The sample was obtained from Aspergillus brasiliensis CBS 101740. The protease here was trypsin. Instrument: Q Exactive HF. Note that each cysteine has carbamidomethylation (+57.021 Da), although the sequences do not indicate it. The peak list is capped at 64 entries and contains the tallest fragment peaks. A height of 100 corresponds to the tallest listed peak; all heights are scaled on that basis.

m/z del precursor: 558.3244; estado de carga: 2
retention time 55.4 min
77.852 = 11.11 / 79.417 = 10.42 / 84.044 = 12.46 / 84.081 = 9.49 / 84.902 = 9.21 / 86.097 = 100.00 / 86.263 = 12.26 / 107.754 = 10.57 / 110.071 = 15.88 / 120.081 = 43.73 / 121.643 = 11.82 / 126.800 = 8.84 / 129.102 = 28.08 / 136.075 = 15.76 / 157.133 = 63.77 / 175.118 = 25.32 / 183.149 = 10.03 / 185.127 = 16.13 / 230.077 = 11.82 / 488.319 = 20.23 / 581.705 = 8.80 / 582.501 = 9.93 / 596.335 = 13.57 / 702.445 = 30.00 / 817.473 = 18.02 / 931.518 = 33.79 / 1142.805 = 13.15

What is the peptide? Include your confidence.
ALNDTISLIR, confident

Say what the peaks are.
imm(L/I) (86.097); a(2) (157.133); y(8) (931.518); y(6) (702.445); y(1) (175.118); y(4) (488.319); y(7) (817.473); b(2) (185.127); internal ND (230.077)

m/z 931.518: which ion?
The ion y(8) gives the peak at m/z 931.518; it corresponds to the last 8 residues (NDTISLIR), charge 1+.

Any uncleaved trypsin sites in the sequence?
No site was missed.

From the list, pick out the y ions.
y1, y4, y6, y7 and y8.

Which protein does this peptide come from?
Macro domain-containing protein (ASPBRDRAFT_51579, A0A1L9UVY3), residues 36 to 45.